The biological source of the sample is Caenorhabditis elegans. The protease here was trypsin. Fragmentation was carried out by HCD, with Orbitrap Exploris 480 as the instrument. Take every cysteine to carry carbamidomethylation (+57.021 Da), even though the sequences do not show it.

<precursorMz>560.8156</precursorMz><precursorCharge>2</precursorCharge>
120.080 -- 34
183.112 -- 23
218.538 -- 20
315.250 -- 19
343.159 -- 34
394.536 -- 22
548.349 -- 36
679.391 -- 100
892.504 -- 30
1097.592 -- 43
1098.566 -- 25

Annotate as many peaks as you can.
y4 at 548.349, y5 at 679.391, y7 at 892.504, b3 at 343.159, F immonium at 120.080

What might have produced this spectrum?
- LDNVMILFR (98%)